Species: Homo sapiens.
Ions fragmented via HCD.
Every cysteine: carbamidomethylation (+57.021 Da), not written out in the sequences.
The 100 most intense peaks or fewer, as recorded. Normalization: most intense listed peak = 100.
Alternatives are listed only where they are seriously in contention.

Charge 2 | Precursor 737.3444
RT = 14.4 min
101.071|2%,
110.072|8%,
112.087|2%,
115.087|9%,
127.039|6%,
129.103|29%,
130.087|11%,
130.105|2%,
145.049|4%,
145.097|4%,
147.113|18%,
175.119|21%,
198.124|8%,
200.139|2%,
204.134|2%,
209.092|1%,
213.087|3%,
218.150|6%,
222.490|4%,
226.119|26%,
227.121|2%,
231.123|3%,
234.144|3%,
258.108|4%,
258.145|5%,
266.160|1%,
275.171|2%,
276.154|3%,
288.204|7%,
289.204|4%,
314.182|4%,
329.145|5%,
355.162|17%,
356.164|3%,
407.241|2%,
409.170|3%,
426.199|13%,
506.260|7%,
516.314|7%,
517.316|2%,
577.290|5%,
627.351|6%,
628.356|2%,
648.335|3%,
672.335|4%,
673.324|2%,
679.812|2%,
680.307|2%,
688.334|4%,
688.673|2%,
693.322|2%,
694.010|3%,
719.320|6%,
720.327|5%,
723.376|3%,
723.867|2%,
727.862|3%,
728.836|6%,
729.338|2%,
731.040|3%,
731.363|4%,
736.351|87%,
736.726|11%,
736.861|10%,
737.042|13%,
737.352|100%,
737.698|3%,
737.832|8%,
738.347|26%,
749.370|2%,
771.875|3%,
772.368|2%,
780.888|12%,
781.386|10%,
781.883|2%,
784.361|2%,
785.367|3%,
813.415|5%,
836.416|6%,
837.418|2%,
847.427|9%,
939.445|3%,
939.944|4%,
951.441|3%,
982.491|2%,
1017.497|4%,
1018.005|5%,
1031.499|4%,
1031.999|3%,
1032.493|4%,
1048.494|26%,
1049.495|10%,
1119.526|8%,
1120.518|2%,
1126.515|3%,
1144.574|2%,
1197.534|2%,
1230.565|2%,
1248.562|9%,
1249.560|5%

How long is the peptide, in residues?
It has 16 residues.

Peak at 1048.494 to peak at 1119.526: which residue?
Subtraction gives 71.032, which matches the residue mass of alanine (A) (71.037).

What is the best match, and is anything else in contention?
PQEAPDSTAAGGSASK (0.99)

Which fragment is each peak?
147.113 y1, 234.144 y2, 506.260 y6, 577.290 y7, 648.335 y8, 749.370 y9, 836.416 y10, 951.441 y11, 1048.494 y12, 1119.526 y13, 1248.562 y14, 226.119 b2, 355.162 b3, 426.199 b4, 129.103 y1-H2O, 130.087 y1-NH3, 731.363 y9-H2O, 1230.565 y14-H2O, 679.812 y15-H2O 2+, 209.092 b2-NH3, 409.170 b4-NH3, 198.124 a2, 728.836 p-NH3 2+, 213.087 int(PD), 258.108 int(QE), 329.145 int(QEA), 101.071 Q immonium, 130.105 y1-H2O M+1, 227.121 b2 M+1, 356.164 b3 M+1, 729.338 p-NH3 2+ M+1, 837.418 y10 M+1, 1049.495 y12 M+1, 1249.560 y14 M+1